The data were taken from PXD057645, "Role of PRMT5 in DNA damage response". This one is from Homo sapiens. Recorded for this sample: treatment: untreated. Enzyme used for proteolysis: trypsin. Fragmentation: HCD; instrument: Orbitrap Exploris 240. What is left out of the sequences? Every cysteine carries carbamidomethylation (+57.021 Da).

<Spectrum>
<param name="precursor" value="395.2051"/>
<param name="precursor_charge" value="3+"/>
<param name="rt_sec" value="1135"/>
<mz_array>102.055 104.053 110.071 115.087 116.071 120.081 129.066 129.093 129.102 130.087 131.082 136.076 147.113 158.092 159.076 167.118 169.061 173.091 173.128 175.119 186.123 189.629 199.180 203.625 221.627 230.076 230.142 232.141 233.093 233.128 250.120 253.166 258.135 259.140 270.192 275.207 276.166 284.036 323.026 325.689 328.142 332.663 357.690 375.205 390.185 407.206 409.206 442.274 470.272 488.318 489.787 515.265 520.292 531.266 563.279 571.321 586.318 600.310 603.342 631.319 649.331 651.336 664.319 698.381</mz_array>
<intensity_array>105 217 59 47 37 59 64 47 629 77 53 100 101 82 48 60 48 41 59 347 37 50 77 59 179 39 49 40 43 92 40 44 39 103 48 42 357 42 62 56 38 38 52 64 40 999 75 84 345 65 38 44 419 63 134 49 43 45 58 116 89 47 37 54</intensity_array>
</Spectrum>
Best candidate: KKMM(ox)EIMTR
P(correct): 50%
Other contenders: KKM(ox)MEIMTR [45%]
Fragment annotation for the first candidate:
Imm-E: 102.055
Imm-M: 104.053
b2^2+: 129.102
y1-NH3: 158.092
y1: 175.119
MT internal: 233.093
y2-NH3: 259.140
y2: 276.166
b5^2+: 332.663
y3-NH3: 390.185
y3: 407.206
y4: 520.292
y5-H2O: 631.319
y5: 649.331
b5: 664.319